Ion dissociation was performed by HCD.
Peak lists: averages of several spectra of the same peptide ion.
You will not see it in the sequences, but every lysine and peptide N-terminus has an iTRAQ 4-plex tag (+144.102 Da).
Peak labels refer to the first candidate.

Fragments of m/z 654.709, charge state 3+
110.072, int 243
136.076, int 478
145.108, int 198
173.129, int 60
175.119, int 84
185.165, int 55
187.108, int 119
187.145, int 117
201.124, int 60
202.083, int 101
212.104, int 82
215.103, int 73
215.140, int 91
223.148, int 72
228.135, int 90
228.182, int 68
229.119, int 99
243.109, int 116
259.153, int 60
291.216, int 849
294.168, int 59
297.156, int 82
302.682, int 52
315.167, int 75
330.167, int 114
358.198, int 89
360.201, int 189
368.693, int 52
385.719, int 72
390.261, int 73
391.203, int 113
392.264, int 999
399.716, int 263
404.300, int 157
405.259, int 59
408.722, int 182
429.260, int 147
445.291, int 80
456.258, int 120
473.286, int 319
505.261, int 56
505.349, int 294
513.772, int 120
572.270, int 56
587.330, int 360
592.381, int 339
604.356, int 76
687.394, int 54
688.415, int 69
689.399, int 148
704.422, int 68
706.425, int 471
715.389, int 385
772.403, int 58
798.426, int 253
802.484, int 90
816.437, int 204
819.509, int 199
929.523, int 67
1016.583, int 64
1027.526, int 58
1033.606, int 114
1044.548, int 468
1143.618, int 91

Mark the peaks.
291.216 = y1 +K; 392.264 = y2 +T; 505.349 = y3 +I; 592.381 = y4 +S; 706.425 = y5 +N; 819.509 = y6 +L; 1033.606 = y8 +DV; 259.153 = b1 +N; 360.201 = b2 +T; 473.286 = b3 +I; 587.330 = b4 +N; 715.389 = b5 +Q; 816.437 = b6 +T; 929.523 = b7 +I; 1044.548 = b8 +D; 1143.618 = b9 +V; 689.399 = y5-NH3; 802.484 = y6-NH3; 1016.583 = y8-NH3; 456.258 = b3-NH3; 798.426 = b6-H2O; 1027.526 = b8-NH3; 445.291 = a3; 687.394 = a5; 173.129 = internal SI-CO; 187.108 = internal DV-CO; 187.145 = internal TI-CO; 201.124 = internal SI; 202.083 = internal NS; 215.103 = internal DV; 215.140 = internal TI; 228.135 = internal IN; 229.119 = internal ID; 243.109 = internal NQ; 297.156 = internal LNS-H2O; 315.167 = internal LNS; 330.167 = internal TID; 145.108 = whole tag

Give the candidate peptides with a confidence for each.
NTINQTIDVLNSITK (99%)

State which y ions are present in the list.
y1, y2, y3, y4, y5, y6 and y8.

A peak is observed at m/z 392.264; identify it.
m/z 392.264: y2, the last 2 residues (TK), charge 1+.